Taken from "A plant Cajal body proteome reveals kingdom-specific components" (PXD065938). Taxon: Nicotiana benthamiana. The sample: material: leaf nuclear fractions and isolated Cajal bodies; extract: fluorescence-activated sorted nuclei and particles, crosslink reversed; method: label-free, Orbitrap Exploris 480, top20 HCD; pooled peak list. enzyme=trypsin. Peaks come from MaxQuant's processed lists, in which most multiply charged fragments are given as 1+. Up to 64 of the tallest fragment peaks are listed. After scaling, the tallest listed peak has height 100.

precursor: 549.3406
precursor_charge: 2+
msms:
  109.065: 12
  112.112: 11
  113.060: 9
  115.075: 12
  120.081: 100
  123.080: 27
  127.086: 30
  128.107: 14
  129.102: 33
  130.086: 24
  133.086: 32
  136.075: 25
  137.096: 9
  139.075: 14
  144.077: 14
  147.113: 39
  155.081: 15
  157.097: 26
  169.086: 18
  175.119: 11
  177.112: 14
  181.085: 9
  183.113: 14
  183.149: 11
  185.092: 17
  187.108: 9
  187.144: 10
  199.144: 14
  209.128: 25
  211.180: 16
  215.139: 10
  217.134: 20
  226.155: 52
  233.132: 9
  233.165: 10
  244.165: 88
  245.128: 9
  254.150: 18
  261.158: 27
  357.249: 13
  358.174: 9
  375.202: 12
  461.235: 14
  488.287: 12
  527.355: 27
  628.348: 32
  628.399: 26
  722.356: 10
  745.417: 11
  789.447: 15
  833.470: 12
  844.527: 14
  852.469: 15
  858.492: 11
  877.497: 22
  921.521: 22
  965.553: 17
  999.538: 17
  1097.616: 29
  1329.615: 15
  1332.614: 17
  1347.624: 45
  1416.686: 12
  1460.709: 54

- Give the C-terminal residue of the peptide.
  Lysine (K)

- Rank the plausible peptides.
  [+26.0157]-QVFNLIIPK (prob. 0.90)

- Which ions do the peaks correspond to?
  147.113: y1; 244.165: y2; 357.249: y3; 844.527: y7; 155.081: b1; 254.150: b2; 628.348: b5; 129.102: y1-18; 130.086: y1-17; 127.086: a1; 226.155: a2; 375.202: FNL internal; 488.287: FNLI internal; 120.081: imm F